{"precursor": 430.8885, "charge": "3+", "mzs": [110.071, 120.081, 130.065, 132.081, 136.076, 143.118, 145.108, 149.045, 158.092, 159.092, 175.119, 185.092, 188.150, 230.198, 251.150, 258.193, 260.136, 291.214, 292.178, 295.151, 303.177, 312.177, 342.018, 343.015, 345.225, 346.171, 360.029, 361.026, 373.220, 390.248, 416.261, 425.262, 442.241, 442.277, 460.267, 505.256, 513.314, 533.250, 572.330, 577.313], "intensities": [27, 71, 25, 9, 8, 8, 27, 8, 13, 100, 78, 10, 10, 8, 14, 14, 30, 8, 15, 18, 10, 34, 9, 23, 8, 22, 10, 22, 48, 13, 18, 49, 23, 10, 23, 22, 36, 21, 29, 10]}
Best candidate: [+144.1021]-IDC[+57.0215]WFLHR
Match probability: 99%
Modifications: an iTRAQ 4-plex tag on the N-terminus and carbamidomethylation on C3 | Share of listed intensity explained: 62% | Backbone bonds with an ion: 7 of 7 | Protein match: Multifunctional protein CAD (Cad, B2RQC6) | Measured neutral mass: 1289.644 Da | Stretches of unproven order: none
Fragment ions:
| m/z | ion |
|---|---|
| 159.09 | W immonium |
| 175.12 | y1 |
| 120.08 | F immonium |
| 425.26 | y3 |
| 373.22 | b2 |
| 312.18 | y2 |
| 572.33 | y4 |
| 110.07 | H immonium |
| 145.11 | tag ion |
| 505.26 | a3 |
| 533.25 | b3 |
| 295.15 | y2-NH3 |
| 251.15 | internal LH |
| 258.19 | b1 |
| 158.09 | y1-NH3 |
| 230.20 | a1 |
| 345.23 | a2 |

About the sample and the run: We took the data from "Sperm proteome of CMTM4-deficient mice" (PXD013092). Species of origin: Mus musculus. Conditions of this sample: material: sperm; itraq mix: Cmtm4 knockout and wild type. For digestion, trypsin was used. Measurements were performed with Q Exactive as the instrument.